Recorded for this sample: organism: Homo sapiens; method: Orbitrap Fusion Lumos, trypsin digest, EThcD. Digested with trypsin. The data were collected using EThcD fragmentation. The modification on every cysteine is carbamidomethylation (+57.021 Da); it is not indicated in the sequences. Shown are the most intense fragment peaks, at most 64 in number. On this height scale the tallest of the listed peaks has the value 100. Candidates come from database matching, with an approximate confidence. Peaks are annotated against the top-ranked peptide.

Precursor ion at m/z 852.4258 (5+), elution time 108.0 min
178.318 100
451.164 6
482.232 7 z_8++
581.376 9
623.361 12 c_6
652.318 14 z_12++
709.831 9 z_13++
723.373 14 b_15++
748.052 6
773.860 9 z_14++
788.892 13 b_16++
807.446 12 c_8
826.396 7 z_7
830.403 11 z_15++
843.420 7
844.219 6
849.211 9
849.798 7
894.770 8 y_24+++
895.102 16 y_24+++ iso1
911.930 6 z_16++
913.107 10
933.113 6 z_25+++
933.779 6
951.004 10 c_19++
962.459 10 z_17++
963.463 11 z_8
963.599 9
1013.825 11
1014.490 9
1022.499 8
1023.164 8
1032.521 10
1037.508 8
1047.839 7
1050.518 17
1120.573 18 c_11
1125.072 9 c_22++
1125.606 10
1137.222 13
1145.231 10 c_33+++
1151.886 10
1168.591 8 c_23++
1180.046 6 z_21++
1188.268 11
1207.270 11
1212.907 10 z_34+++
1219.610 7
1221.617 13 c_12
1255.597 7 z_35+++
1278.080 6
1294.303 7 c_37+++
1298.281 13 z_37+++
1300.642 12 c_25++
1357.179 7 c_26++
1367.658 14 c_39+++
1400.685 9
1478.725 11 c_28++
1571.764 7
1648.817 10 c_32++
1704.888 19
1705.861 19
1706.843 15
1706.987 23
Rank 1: VIHAGQSPDPTTGALMPPIYANSTYLQDSPGVHKGFDYGR (high)
Chemical formula: C190H285N51O59S | Calculated mass: 4257.0589 Da | Mass error: +7.9 ppm | Share of listed intensity explained: 45% | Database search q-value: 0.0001 | Stretches of unproven order: V1-H3, A4-G5, S7-P8, D9-T11, G13-L15, P17-I19, Y20-N22, S29-V32, K34-D37, Y38-G39